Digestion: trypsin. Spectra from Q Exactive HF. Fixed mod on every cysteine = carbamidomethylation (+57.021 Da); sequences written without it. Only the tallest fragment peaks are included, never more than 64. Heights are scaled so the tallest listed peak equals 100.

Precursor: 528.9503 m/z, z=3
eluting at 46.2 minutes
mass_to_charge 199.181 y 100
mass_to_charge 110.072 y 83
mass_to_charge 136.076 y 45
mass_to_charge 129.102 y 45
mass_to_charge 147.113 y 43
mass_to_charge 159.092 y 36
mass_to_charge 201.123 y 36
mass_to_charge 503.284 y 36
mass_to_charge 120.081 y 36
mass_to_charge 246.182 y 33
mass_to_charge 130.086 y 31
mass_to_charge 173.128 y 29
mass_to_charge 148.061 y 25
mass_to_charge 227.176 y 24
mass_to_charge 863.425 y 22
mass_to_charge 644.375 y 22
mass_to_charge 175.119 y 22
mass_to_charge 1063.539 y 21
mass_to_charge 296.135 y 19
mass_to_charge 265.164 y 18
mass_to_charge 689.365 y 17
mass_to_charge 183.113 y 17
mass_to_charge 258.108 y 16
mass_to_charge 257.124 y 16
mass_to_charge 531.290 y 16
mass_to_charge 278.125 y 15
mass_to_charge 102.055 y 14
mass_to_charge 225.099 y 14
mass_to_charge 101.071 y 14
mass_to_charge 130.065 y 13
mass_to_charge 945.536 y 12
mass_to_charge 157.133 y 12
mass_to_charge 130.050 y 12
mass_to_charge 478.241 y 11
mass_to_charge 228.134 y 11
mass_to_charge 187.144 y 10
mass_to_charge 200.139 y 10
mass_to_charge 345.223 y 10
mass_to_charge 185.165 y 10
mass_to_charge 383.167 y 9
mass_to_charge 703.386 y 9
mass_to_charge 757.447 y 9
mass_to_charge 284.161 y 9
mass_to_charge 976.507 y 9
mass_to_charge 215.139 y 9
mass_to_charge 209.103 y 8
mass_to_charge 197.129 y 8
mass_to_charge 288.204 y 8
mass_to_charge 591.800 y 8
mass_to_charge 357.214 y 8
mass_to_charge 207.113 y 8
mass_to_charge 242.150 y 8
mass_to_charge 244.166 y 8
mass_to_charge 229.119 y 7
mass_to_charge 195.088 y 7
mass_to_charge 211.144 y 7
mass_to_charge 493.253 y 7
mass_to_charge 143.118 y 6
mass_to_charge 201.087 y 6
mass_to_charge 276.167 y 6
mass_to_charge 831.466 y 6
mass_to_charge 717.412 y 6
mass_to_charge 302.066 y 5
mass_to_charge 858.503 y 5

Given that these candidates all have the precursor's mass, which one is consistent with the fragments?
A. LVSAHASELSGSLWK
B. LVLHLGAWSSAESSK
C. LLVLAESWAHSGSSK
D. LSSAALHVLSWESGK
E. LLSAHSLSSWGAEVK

E, i.e. LLSAHSLSSWGAEVK.

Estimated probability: 99%
Marked peaks:
| m/z | ion |
|---|---|
| 102.055 | imm E |
| 110.072 | imm H |
| 129.102 | y(1)-H2O |
| 130.086 | y(1)-NH3 |
| 147.113 | y(1) |
| 159.092 | imm W |
| 173.128 | internal LS-CO |
| 183.113 | internal LS-H2O |
| 199.181 | a(2) |
| 201.087 | internal AE |
| 201.123 | internal LS |
| 209.103 | internal AH |
| 225.099 | internal HS |
| 227.176 | b(2) |
| 229.119 | internal EV |
| 246.182 | y(2) |
| 258.108 | internal GAE |
| 278.125 | internal SAH-H2O |
| 296.135 | internal SAH |
| 357.214 | y(3)-H2O |
| 383.167 | internal SAHS |
| 503.284 | y(5) |
| 591.800 | y(11)-H2O(2+) |
| 689.365 | y(6) |
| 863.425 | y(8) |
| 976.507 | y(9) |
| 1063.539 | y(10) |